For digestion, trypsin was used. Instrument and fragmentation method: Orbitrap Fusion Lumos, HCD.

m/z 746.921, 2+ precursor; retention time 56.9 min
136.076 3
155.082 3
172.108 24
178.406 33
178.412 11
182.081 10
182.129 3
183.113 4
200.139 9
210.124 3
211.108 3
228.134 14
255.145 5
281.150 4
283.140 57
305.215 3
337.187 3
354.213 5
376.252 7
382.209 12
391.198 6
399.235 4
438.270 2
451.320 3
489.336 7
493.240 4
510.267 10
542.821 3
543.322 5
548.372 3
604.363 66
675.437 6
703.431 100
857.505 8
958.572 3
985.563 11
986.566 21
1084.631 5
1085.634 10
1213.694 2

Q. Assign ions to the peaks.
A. {"703.431": "b4", "604.363": "b3", "283.140": "internal PGQ", "228.134": "internal QV", "382.209": "internal VPGQ", "985.563": "b7", "182.081": "y1", "510.267": "internal PGQVQ", "200.139": "internal QV-CO", "857.505": "b6", "376.252": "b1", "489.336": "b2", "391.198": "y3-H2O", "675.437": "a4", "1084.631": "b8", "281.150": "y2", "136.076": "immonium Y", "305.215": "whole tag", "155.082": "internal PG"}

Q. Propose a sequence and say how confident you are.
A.
* [TMTpro]-AIDVPGQVQVY [99%]

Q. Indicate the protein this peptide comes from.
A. BAG family molecular chaperone regulator 3 (BAG3, O95817), residues 498 to 508.

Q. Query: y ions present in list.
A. y1 and y2.

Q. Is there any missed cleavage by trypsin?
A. It has none.